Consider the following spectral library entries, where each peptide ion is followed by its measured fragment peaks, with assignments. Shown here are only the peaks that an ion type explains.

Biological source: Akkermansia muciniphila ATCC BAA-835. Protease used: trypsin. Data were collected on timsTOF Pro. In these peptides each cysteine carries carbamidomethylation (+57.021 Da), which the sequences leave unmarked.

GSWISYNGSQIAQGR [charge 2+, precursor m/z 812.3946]
232.140 72 y2
313.128 354 b3-H2O
331.140 495 b3
360.197 134 y3
416.228 170 a4
431.236 436 y4
444.221 304 b4
503.259 72 a5
513.242 65 b5-H2O
531.258 231 b5
544.318 202 y5
590.786 85 y11++
647.332 94 y12++
672.375 209 y6
676.311 79 b6-H2O
759.405 101 y7
816.437 379 y8
930.475 470 y9
1093.540 467 y10
1180.565 323 y11
1293.652 213 y12
1461.697 127 y13-H2O
1623.788 999 parent
Assignment confidence: high, 99%

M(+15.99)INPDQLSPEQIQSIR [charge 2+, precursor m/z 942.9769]
261.131 193 b2
341.145 109 internal PDQ
375.171 999 b3
503.293 315 y4
587.247 150 b5
616.372 177 y5
697.293 114 b6-H2O
707.372 143 y12++
715.316 212 b6
755.891 140 y13++
756.397 151 y13++ isotope
812.910 324 y14++
828.388 352 b7
915.414 188 b8
970.527 517 y8
1057.557 237 y9
1141.520 111 b10
Assignment confidence: high, 99%

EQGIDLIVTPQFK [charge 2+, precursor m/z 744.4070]
240.098 83 b2-H2O
258.109 130 b2
286.138 85 internal GID
297.119 116 b3-H2O
315.130 169 b3
399.219 135 internal GIDL
410.201 119 b4-H2O
428.208 119 b4
502.263 67 y4-NH3
519.290 879 y4
525.227 606 b5-H2O
543.239 165 b5
620.336 794 y5
628.326 58 a6
638.311 358 b6-H2O
656.321 184 b6
679.884 86 y12++
719.406 999 y6
741.409 102 a7
751.389 239 b7-H2O
769.402 146 b7
832.488 613 y7
850.467 83 b8-H2O
945.572 189 y8
1060.600 388 y9
1230.705 51 y11
1487.811 323 parent
Assignment confidence: high, 99%